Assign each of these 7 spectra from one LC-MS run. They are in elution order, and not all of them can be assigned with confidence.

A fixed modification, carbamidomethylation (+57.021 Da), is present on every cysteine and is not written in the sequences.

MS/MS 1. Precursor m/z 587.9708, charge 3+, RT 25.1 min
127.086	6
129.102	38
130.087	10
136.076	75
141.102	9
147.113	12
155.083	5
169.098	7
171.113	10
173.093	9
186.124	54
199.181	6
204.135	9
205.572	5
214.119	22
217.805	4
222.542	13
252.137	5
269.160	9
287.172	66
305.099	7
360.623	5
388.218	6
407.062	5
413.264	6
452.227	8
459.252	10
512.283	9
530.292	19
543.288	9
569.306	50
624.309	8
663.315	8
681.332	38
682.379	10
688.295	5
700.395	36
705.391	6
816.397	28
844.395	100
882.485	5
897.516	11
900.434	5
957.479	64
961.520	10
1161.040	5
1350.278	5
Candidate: not identified

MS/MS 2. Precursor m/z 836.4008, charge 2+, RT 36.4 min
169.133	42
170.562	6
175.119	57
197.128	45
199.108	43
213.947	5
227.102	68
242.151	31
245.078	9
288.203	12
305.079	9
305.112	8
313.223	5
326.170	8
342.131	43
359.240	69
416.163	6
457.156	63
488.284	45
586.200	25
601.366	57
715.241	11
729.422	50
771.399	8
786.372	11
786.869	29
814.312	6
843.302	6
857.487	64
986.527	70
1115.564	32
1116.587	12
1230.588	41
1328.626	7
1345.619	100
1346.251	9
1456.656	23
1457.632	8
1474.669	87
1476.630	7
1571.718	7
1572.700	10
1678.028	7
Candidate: no reliable match

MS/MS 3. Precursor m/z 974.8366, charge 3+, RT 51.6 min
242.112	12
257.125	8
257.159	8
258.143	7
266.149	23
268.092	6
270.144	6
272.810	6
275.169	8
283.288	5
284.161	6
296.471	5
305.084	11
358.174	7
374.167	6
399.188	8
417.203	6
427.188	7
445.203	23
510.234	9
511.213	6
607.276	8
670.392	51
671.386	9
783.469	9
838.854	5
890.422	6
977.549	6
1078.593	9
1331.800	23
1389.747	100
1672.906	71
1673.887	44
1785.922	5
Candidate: no confident match

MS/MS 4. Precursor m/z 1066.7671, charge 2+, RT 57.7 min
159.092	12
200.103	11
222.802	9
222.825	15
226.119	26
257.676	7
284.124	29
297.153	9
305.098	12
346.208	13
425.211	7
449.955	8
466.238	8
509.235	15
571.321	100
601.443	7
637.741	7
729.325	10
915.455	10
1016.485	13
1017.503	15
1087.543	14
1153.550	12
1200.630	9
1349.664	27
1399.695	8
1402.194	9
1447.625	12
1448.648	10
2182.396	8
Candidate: not identified

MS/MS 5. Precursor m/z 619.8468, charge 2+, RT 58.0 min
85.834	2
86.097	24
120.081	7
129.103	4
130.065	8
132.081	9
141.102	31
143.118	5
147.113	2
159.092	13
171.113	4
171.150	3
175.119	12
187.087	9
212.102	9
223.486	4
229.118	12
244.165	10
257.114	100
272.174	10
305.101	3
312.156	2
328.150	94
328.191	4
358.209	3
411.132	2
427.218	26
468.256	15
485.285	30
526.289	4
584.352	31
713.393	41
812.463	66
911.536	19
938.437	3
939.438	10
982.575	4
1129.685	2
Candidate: unidentified

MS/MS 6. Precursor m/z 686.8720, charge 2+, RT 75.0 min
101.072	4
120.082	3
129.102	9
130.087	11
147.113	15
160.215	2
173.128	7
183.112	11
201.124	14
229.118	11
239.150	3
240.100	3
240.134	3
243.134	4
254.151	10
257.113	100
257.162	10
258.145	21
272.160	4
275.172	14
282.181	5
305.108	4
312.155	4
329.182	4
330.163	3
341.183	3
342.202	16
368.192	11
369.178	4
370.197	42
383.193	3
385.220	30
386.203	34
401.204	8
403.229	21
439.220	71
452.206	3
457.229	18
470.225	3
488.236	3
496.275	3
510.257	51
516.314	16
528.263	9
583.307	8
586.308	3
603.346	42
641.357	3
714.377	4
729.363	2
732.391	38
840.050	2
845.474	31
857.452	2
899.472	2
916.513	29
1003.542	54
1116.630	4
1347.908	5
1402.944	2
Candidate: LDVEAEAEVAKAK
P(correct): 0.30
Marked peaks: 147.113 y1 | 845.474 y8 | 916.513 y9 | 229.118 b2 | 457.229 b4 | 528.263 b5 | 129.102 y1-H2O | 130.087 y1-NH3 | 439.220 b4-H2O | 510.257 b5-H2O | 201.124 a2

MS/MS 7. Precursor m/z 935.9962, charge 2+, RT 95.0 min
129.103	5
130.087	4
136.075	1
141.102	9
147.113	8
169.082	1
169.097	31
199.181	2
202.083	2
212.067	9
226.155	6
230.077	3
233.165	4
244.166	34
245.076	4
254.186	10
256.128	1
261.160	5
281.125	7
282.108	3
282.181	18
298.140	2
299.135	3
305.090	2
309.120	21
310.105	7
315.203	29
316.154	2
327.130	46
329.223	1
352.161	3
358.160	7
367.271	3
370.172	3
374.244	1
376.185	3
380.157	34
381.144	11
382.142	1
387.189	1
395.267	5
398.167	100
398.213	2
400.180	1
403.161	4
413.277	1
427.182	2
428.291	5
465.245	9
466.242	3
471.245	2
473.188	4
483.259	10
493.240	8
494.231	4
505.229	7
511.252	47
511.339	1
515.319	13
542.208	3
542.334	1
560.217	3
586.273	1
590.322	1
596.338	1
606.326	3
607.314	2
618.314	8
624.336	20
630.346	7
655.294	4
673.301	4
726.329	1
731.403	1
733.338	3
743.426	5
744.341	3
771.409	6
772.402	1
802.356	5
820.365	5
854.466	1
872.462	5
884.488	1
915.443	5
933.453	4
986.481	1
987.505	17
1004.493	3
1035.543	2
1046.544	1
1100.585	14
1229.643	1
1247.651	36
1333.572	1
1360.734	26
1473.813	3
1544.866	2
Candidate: unassigned

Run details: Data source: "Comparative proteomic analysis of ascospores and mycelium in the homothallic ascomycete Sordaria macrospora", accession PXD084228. The sample originates from Sordaria macrospora. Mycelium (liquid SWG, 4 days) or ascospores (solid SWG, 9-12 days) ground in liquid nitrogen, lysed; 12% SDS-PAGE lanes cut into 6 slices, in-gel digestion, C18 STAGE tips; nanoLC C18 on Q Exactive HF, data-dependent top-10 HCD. Recorded for this sample: genotype: wild type; medium: SWG medium. Protease: trypsin. The mass spectrometer used was Q Exactive HF, with HCD as the fragmentation method.